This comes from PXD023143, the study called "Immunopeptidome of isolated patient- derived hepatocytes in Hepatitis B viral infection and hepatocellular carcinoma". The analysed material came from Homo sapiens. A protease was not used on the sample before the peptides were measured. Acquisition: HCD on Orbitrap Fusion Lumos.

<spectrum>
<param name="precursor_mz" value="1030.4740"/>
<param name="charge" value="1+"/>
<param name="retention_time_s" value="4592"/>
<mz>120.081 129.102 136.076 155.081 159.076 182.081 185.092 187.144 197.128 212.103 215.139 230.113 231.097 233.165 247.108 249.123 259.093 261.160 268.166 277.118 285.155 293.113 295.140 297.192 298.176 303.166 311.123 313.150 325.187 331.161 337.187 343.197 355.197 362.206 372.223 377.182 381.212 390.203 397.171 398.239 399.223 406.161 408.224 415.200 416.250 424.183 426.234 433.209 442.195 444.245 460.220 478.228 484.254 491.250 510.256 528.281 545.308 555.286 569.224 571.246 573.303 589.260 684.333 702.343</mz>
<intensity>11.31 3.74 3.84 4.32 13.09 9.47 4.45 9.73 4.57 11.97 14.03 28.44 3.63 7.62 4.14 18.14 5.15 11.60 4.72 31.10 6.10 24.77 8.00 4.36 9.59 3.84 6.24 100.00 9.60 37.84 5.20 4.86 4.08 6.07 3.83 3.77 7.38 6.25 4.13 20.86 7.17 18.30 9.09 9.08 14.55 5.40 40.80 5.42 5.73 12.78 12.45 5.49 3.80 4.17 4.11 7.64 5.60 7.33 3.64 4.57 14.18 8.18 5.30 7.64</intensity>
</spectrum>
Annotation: immonium F at 120.081 | immonium Y at 136.076 | b2 at 159.076 | y1 at 182.081 | internal-TI-CO at 187.144 | internal-TI-H2O at 197.128 | internal-TI at 215.139 | b3 at 230.113 | internal-EE-CO at 231.097 | internal-IF-CO at 233.165 | internal-FE-CO at 249.123 | internal-EE at 259.093 | internal-IF at 261.160 | internal-FE at 277.118 | y2-H2O at 293.113 | a4 at 303.166 | y2 at 311.123 | b4-H2O at 313.150 | b4 at 331.161 | internal-GATI at 343.197 | internal-TIF at 362.206 | internal-IFE at 390.203 | internal-FEE at 406.161 | a5 at 416.250 | b5-H2O at 426.234 | b5 at 444.245 | internal-TIFE at 491.250 | y4-H2O at 569.224 | b6-H2O at 573.303 | b7-H2O at 702.343
Potential peptides:
- TGATIFEEY (secure)
PTMs: none; Theoretical neutral mass: 1029.4655 Da; Matched intensity: 68%; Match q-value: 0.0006; Protein match: ER degradation-enhancing alpha-mannosidase-like protein 3 (EDEM3, Q9BZQ6); Taxon: Homo sapiens; Observed mass: 1029.467 Da; Order not shown by the fragments: T1-G2, F6-E7